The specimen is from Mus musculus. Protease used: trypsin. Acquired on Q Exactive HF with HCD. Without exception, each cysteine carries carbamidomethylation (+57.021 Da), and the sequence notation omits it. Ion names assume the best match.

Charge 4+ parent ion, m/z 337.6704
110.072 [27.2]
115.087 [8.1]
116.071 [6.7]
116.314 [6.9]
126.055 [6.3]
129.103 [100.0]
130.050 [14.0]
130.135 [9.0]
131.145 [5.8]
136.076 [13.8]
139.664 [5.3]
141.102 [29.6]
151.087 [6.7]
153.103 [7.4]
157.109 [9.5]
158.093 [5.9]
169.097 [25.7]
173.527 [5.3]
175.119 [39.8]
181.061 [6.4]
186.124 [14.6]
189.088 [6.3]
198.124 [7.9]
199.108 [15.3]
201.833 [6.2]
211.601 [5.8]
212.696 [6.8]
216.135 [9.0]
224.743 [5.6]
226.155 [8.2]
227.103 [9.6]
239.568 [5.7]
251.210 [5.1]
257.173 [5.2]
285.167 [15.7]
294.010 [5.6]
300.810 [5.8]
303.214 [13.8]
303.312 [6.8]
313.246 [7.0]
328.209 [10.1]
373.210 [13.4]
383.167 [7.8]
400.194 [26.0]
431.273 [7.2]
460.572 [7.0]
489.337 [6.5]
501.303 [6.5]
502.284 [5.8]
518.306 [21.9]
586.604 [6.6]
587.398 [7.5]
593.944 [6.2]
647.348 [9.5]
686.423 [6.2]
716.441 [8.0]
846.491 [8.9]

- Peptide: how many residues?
  11 residues long.

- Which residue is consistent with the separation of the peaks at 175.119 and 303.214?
  A gap of 128.095 fits lysine (K), residue mass 128.095.

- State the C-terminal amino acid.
  Arginine (R)

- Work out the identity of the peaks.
  157.109 (y1-H2O+) | 158.093 (y1-NH3+) | 175.119 (y1+) | 257.173 (a2+) | 285.167 (b2+) | 303.214 (y2+) | 383.167 (b3-NH3+) | 400.194 (b3+) | 431.273 (y3+) | 518.306 (y4+) | 647.348 (y5+)

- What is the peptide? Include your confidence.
  - RQDVDSESQKR [99%]

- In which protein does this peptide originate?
  Zinc finger CCCH domain-containing protein 13 (Zc3h13, E9Q784), residues 93 to 103.

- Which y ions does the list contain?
  y1, y2, y3, y4 and y5.